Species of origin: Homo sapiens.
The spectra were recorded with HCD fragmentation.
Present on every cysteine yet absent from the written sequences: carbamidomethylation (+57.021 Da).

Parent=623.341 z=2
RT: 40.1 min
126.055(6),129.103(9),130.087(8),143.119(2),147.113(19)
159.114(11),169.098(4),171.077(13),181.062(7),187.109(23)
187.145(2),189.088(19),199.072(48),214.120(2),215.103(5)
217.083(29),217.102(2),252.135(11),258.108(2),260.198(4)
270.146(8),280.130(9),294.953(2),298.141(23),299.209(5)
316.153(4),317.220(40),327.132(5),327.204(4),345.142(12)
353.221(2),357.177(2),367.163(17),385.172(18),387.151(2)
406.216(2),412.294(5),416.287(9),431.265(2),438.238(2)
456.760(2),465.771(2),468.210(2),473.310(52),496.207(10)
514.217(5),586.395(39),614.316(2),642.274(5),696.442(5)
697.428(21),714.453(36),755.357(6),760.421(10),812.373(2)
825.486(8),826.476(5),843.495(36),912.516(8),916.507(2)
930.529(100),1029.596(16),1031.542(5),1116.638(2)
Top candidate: ESVSEQLGVGIK
Chance of being right: 99%
PTMs: none
Chemical formula: C53H92N14O20
Theoretical neutral mass: 1244.6612 Da
Bonds covered: 11 of 11
Species: Homo sapiens
Measured neutral mass: 1244.667 Da
Peak assignments:
- 930.53: y9
- 473.31: y5
- 199.07: b2-H2O
- 317.22: y3
- 586.40: y6
- 714.45: y7
- 843.50: y8
- 217.08: b2
- 298.14: b3-H2O
- 187.11: int SV
- 697.43: y7-NH3
- 147.11: y1
- 189.09: a2
- 385.17: b4-H2O
- 1029.60: y10
- 345.14: int SEQ
- 159.11: int SV-CO
- 416.29: y4
- 129.10: y1-H2O
- 912.52: y9-H2O
- 825.49: y8-H2O
- 130.09: y1-NH3
- 755.36: b7-H2O
- 826.48: y8-NH3
- 514.22: b5-H2O
- 327.13: int SEQ-H2O
- 642.27: b6-H2O
- 299.21: y3-H2O
- 260.20: y2
- 327.20: int LGVG
- 169.10: int SV-H2O
- 316.15: b3
- 258.11: int EQ
- 1116.64: y11
- 456.76: y9-H2O++
- 465.77: y9++
- 214.12: int GVG